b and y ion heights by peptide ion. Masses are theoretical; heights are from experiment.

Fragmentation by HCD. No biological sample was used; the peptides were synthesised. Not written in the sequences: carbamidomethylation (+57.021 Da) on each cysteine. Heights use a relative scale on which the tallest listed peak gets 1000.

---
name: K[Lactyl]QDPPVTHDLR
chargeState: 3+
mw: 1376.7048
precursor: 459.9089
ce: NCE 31
peak_mz: [175.119, 270.648, 288.203, 319.661, 321.172, 329.182, 403.230, 419.233, 444.209, 467.759, 525.272, 540.289, 541.262, 545.762, 589.302, 602.304, 638.314, 641.337, 737.383, 740.405, 837.458, 934.510]
intensity: [325, 150, 714, 54, 94, 238, 138, 218, 254, 1000, 69, 158, 261, 24, 15, 1, 21, 353, 70, 114, 265, 36]
annotation: ["y1", "y4++", "y2", "b5++", "y5++", "b2", "y3", "y7++", "b3", "y8++", "y9++", "y4", "b4", "b9++", "y10++", "b10++", "b5", "y5", "b6", "y6", "y7", "y8"]

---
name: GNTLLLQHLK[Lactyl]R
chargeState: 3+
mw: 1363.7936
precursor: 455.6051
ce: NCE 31
peak_mz: [172.072, 175.119, 273.119, 313.193, 375.235, 377.222, 433.764, 439.248, 488.319, 490.306, 495.790, 546.848, 597.372, 612.372, 625.378, 654.393, 753.437, 866.521, 979.605, 990.573, 1092.689]
intensity: [340, 293, 110, 292, 235, 129, 546, 36, 351, 1000, 59, 356, 183, 13, 493, 7, 403, 171, 60, 2, 3]
annotation: ["b2", "y1", "b3", "y4++", "y2", "y5++", "y6++", "b8++", "y3", "y7++", "b9++", "y8++", "y9++", "b6", "y4", "y10++", "y5", "y6", "y7", "b9", "y8"]

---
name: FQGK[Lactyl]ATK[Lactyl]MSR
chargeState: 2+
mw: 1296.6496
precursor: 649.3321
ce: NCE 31
peak_mz: [175.119, 262.151, 276.134, 333.156, 353.182, 383.200, 393.191, 483.258, 511.769, 533.272, 575.798, 593.308, 604.309, 694.355, 765.392, 905.473, 965.508, 1022.530, 1150.589]
intensity: [188, 148, 459, 104, 16, 19, 223, 22, 7, 29, 21, 157, 36, 381, 458, 15, 95, 1000, 32]
annotation: ["y1", "y2", "b2", "b3", "b6++", "y6++", "y3", "y7++", "y8++", "b4", "y9++", "y4", "b5", "y5", "y6", "b7", "y7", "y8", "y9"]

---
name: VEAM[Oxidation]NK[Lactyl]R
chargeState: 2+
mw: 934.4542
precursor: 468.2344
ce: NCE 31
peak_mz: [175.119, 229.118, 300.155, 318.660, 354.179, 375.235, 447.191, 489.278, 561.234, 636.313, 707.350, 836.393]
intensity: [137, 709, 77, 76, 145, 81, 19, 354, 11, 233, 1000, 361]
annotation: ["y1", "b2", "b3", "y4++", "y5++", "y2", "b4", "y3", "b5", "y4", "y5", "y6"]

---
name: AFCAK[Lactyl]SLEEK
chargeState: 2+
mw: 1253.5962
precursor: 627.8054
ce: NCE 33
peak_mz: [147.113, 219.113, 276.155, 325.652, 405.198, 518.282, 605.314, 805.430, 876.467]
intensity: [377, 329, 300, 89, 230, 240, 815, 822, 1000]
annotation: ["y1", "b2", "y2", "b5++", "y3", "y4", "y5", "y6", "y7"]

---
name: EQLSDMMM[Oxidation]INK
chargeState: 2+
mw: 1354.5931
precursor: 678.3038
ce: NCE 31
peak_mz: [147.113, 258.108, 261.156, 371.193, 374.240, 521.275, 573.251, 652.316, 783.356, 835.332, 898.383, 985.415, 1098.499]
intensity: [362, 1000, 477, 82, 266, 385, 23, 458, 234, 5, 331, 819, 447]
annotation: ["y1", "b2", "y2", "b3", "y3", "y4", "b5", "y5", "y6", "b7", "y7", "y8", "y9"]

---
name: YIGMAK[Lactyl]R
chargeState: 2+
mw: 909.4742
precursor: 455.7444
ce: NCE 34
peak_mz: [175.119, 277.155, 334.176, 375.235, 446.272, 577.313, 634.334, 747.418]
intensity: [413, 38, 18, 31, 66, 48, 1000, 116]
annotation: ["y1", "b2", "b3", "y2", "y3", "y4", "y5", "y6"]